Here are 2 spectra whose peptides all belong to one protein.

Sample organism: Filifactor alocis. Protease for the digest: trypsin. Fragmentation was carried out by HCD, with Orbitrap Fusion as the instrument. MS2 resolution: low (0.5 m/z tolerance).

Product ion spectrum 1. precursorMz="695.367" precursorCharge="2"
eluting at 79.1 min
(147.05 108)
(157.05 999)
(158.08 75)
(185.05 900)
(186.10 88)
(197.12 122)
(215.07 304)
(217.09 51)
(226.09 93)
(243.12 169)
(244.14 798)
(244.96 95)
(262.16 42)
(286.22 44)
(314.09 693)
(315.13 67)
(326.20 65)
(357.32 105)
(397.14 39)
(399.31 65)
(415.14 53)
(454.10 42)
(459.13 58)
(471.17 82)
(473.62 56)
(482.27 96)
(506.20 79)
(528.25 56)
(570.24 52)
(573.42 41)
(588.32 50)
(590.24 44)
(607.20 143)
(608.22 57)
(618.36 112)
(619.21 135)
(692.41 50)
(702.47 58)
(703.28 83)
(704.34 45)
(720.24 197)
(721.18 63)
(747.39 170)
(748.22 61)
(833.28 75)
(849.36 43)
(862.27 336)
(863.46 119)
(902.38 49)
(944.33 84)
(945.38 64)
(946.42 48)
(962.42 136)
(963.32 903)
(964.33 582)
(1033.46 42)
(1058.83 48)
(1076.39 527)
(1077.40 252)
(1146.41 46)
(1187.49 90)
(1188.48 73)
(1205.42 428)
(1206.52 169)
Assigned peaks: 147.05 y1, 157.05 a2, 185.05 b2, 226.09 y2-H2O, 244.14 y2, 286.22 a3, 314.09 b3, 357.32 y3, 399.31 a4, 454.10 y4-NH3, 471.17 y4, 482.27 y8++, 528.25 b5, 618.36 y5, 747.39 y6, 748.22 y6 isotope, 862.27 y7, 863.46 y7 isotope, 963.32 y8, 964.33 y8 isotope, 1033.46 b9, 1076.39 y9, 1077.40 y9 isotope, 1146.41 b10, 1187.49 y10-H2O, 1205.42 y10, 1206.52 y10 isotope
Candidate: ALEITDEFNIPK - 99%

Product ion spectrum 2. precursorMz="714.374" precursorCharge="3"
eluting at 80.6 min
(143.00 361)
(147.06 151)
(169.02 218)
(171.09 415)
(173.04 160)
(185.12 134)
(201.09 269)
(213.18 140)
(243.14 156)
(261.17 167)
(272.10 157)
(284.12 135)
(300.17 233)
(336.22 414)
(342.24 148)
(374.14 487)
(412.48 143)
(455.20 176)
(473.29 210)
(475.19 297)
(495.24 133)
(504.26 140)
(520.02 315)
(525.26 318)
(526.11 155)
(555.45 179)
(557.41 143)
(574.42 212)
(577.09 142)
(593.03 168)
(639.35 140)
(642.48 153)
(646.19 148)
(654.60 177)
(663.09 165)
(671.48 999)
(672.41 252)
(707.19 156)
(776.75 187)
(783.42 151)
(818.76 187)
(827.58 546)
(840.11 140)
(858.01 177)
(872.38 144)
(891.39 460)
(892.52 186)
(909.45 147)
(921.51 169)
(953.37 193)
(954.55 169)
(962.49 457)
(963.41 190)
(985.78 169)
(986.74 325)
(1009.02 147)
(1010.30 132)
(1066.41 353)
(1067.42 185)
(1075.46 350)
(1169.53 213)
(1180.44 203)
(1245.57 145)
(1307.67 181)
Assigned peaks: 143.00 a2, 147.06 y1, 171.09 b2, 243.14 y2-NH3, 272.10 a3, 300.17 b3, 336.22 y6++, 374.14 y3, 475.19 y4, 574.42 y5, 654.60 b13++, 671.48 y6, 672.41 y6 isotope, 891.39 y8, 892.52 y8 isotope, 921.51 y17++, 953.37 b9, 962.49 y9, 963.41 y9 isotope, 1066.41 b10, 1067.42 b10 isotope, 1075.46 y10, 1245.57 y12, 1307.67 b13
Candidate: GLEEAMQHGILAGYPVTNIK - 99%

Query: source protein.
Translation elongation factor G (HMPREF0389_01086, D6GQW0).

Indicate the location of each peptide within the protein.
ALEITDEFNIPK (106-117), GLEEAMQHGILAGYPVTNIK (510-529).

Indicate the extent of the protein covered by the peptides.
5% (32 of 661 residues).